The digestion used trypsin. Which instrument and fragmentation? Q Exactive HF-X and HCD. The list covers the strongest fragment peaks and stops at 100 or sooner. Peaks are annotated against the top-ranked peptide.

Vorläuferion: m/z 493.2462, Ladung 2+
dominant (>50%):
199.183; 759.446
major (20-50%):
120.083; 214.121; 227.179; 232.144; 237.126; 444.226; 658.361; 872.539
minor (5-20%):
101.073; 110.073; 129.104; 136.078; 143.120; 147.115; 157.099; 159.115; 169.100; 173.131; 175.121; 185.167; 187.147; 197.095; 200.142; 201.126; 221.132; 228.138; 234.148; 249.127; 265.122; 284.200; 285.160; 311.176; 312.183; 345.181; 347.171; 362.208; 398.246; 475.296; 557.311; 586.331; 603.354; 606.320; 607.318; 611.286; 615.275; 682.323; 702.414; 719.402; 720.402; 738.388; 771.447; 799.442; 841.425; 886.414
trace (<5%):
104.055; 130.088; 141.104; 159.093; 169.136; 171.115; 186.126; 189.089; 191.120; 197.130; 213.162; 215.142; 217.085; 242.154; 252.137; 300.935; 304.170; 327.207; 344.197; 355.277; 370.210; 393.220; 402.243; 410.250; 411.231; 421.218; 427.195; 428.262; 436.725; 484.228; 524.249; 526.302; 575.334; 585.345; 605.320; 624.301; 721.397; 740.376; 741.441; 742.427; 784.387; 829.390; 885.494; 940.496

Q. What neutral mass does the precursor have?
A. It is 984.478 Da, since (m/z − 1.00728) × 2 gives that value.

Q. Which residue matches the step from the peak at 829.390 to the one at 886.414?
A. They sit 57.024 apart, and that matches glycine (G) (residue mass 57.021).

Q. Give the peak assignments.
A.
Imm-F	120.083
a2	129.104
b2	157.099
y1	175.121
b3	304.170
b5-H2O	444.226
y4	524.249
y5	611.286
y6	682.323
y7	829.390
y8	886.414

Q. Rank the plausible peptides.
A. VGFASFSDR
Estimated confidence: 99%
Alternative assignments: nothing close
Likely interfering peptide: ILGVQLQSK [z=2] - y1 147.115, b2 227.179, y2 234.148, b3 284.200, y3 362.208, y4 475.296, y5 603.354, y7 759.446